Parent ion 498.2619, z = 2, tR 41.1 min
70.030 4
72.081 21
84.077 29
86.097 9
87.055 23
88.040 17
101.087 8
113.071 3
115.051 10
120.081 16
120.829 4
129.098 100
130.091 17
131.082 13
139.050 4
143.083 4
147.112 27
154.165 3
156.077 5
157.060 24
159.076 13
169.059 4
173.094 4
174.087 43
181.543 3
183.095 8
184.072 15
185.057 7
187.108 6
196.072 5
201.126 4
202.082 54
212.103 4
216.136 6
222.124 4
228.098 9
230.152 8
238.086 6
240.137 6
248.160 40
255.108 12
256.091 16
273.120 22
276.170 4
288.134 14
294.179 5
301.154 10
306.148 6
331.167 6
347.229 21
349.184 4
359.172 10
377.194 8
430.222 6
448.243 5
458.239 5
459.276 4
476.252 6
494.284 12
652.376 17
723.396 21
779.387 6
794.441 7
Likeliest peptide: NSAAGTFVTK
Confidence: 99%
Elemental formula: C43H70N12O15
Calculated mass: 994.5084 Da
Precursor error: +0.9 ppm
Bond coverage: 6 of 9
Protein's organism: Streptococcus pneumoniae
Order not fixed by the main ion series: N1-S2, G5-F7
Ion assignments:
b2: 202.08
a2: 174.09
y2: 248.16
y1: 147.11
a1: 87.06
b3: 273.12
y3: 347.23
Imm-V: 72.08
y7: 723.40
y6: 652.38
b3-NH3: 256.09
Imm-F: 120.08
b2-H2O: 184.07
internal SA-CO: 131.08
internal SA: 159.08
b3-H2O: 255.11
y2-H2O: 230.15
y8: 794.44
b2-NH3: 185.06
internal AA: 143.08

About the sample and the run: Species listed for the study: Streptococcus pneumoniae TIGR4 and Streptococcus pneumoniae D39. The sample: strain: D39; genotype: wild type; material: cell lysate; extract: size-exclusion fractions 4-5, >10 kDa, SDS-PAGE band. The protease used was trypsin. Instrument | Q Exactive HF.